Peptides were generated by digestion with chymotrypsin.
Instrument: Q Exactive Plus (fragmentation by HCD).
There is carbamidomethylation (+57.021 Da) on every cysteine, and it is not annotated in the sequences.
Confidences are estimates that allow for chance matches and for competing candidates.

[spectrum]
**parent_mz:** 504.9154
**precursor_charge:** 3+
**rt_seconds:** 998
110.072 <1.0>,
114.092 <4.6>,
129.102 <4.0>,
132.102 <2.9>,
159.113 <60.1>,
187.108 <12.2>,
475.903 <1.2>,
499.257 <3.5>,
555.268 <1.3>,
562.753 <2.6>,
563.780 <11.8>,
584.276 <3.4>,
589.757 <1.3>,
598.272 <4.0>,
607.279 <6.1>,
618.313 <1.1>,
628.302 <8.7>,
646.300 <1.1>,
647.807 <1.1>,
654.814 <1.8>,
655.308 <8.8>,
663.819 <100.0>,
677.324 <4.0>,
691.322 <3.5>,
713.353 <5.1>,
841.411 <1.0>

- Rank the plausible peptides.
  SVAEERAGRHCGAL
Reliability: 99%
Close rivals: n/a

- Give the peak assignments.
  immonium H 110.072; y1-H2O 114.092; y1 132.102; a2 159.113; b2 187.108; y13+++ 475.903; y9++ 499.257; y10-NH3++ 555.268; y10++ 563.780; y11++ 628.302; y12-H2O++ 654.814; b6-NH3 655.308; y12++ 663.819; b13++ 691.322; y6 713.353; y8 841.411